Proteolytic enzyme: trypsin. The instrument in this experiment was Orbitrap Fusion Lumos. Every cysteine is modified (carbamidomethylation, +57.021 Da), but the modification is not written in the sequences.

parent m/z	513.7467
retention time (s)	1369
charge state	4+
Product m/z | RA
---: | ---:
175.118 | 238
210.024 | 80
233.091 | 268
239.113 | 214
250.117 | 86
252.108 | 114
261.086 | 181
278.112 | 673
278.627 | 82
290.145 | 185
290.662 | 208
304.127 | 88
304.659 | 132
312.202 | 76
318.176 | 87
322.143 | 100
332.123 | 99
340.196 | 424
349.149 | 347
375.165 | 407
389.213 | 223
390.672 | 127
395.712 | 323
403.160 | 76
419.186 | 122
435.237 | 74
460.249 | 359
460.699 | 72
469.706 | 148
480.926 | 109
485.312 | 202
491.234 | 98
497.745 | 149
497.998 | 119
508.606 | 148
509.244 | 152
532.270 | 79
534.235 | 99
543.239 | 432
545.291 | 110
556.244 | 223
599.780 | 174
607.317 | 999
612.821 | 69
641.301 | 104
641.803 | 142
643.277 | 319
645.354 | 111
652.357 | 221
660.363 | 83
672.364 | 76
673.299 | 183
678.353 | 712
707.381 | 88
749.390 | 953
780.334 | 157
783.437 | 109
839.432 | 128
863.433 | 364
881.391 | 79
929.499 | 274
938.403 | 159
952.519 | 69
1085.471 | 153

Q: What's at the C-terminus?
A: It is arginine (R).

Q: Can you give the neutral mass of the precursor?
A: Subtract 1.00728 from the m/z and multiply the result by 4: 2050.958 Da.

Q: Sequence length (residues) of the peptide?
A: 17 residues long.

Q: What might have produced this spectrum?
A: HNKEVVM[Oxidation]LFGTHSHEDR, probability 99%

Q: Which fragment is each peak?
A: y1 = 175.12, y2 = 290.15, y3 = 419.19, y4 = 556.24, y4++ = 278.63, y5 = 643.28, y5++ = 322.14, y6 = 780.33, y6++ = 390.67, y7 = 881.39, y8 = 938.40, y8++ = 469.71, y9 = 1085.47, y9++ = 543.24, y10++ = 599.78, y11++ = 673.30, b2 = 252.11, b4 = 509.24, b5++ = 304.66, b6 = 707.38, y8-H2O++ = 460.70, y9-H2O++ = 534.24, y11-CH4SO++ = 641.30, b4-H2O = 491.23, prec-CH4SO++++ = 497.75, prec-CH4SO++++ 13C = 498.00, y11-CH4SO++ 13C = 641.80
Probably mixed in: YNAAFAGNAK [z=2] - b2 = 278.11, b3 = 349.15, y4 = 389.21, y5 = 460.25, y6 = 607.32, y7 = 678.35, y8 = 749.39, y9 = 863.43